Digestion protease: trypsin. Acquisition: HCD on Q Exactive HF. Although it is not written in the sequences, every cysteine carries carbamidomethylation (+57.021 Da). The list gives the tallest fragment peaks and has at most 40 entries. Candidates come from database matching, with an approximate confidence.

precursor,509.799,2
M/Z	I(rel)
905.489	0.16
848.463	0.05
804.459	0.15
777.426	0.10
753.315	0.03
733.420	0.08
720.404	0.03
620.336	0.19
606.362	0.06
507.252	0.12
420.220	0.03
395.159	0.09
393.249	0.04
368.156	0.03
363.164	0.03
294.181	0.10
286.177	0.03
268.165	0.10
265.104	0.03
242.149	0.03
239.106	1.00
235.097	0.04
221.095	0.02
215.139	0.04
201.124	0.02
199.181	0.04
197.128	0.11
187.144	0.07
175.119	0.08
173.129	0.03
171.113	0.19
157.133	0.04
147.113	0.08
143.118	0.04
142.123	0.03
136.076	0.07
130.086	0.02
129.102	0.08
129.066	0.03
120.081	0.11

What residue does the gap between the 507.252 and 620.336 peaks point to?
Gap 113.084: leucine or isoleucine (L/I), residue mass 113.084.

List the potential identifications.
LTAILSSASR (confident, 99%)

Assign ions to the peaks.
175.12 -> y1, 187.14 -> a2, 197.13 -> b2-H2O, 215.14 -> b2, 268.17 -> b3-H2O, 286.18 -> b3, 420.22 -> y4, 507.25 -> y5, 620.34 -> y6, 733.42 -> y7, 804.46 -> y8